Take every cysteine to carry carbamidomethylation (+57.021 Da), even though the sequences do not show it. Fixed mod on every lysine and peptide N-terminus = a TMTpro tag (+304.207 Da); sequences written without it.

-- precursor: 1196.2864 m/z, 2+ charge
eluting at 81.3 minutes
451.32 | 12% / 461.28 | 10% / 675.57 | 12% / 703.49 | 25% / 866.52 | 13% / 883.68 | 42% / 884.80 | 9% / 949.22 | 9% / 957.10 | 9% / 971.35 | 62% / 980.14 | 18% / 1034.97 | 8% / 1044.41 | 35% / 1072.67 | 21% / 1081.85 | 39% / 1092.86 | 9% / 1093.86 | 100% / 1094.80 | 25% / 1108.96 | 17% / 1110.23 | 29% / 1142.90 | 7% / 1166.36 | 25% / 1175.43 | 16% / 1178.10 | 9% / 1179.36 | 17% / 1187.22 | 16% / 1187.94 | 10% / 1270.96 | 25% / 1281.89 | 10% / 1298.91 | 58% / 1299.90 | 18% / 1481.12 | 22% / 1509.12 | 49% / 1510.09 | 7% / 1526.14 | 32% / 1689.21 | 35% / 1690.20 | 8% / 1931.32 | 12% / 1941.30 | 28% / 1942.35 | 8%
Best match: RLEYKPIKK
Match probability: 99%
Chemical formula: C87[13C]28H195N19[15N]8O25
Calculated mass: 2390.5520 Da
Intensity explained: 66%
Backbone bonds with an ion: 6 of 8
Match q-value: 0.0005
Labelled peaks: 451.32 y1, 461.28 b1, 675.57 a3, 703.49 b3, 866.52 b4, 883.68 y2, 884.80 y2+i, 971.35 b8²⁺, 1093.86 y4, 1094.80 y4+i, 1187.22 parent-H2O²⁺, 1270.96 a5, 1281.89 b5-NH3, 1298.91 b5, 1299.90 b5+i, 1509.12 b7 or y5-NH3, 1526.14 y5, 1689.21 y6, 1690.20 y6+i, 1931.32 y8, 1941.30 b8, 1942.35 b8+i

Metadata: The sample derives from Homo sapiens. Sample details: strain: HEK293A; material: cells; extract: streptavidin pulldown of biotinylated proteins; multiplexed conditions: Galphaq(Q209L)-TurboID, Galphaq(wild type)-TurboID, TurboID-CaaX control. Peptides were generated by digestion with trypsin. Tandem mass spectra were obtained on Orbitrap Fusion by means of CID fragmentation. Fragment masses are of low resolution, good to about 0.5 m/z.